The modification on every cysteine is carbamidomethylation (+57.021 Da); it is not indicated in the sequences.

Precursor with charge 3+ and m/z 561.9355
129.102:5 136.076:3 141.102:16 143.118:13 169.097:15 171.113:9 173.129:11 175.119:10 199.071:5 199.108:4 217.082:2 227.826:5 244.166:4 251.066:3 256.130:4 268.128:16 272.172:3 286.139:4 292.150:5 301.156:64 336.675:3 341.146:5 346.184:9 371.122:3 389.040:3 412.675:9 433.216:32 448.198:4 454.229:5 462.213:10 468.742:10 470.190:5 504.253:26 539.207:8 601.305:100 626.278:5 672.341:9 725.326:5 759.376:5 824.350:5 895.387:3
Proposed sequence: VAPSTPAGDESAPASGGGR, probability 90%
Mods: none; Chemical formula: C68H110N22O28; Theoretical neutral mass: 1682.7860 Da; Precursor error: -0.8 ppm; Intensity explained: 79%; Cleavages seen: 8 of 18; Organism: Myxococcus xanthus; Order not fixed by the main ion series: V1-A2, P3-E10
Peaks accounted for: [(141.102, "int. AP-28"), (143.118, "a2"), (169.097, "int. AP"), (171.113, "b2"), (175.119, "y1"), (199.071, "int. ES-18"), (199.108, "int. TP"), (217.082, "int. ES"), (256.130, "int. APS"), (268.128, "int. PST-18"), (286.139, "int. PST"), (292.150, "y7-18^2"), (301.156, "y7^2"), (336.675, "y8^2"), (341.146, "int. PAGD"), (346.184, "y4"), (433.216, "y5"), (454.229, "int. PSTPA"), (470.190, "int. PAGDE"), (504.253, "y6"), (601.305, "y7"), (672.341, "y8"), (759.376, "y9")]

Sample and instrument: Sample organism: Myxococcus xanthus DK 1622. Experimental condition: strain: DK1622 derivative. Proteolysis: trypsin. The instrument used was Q Exactive.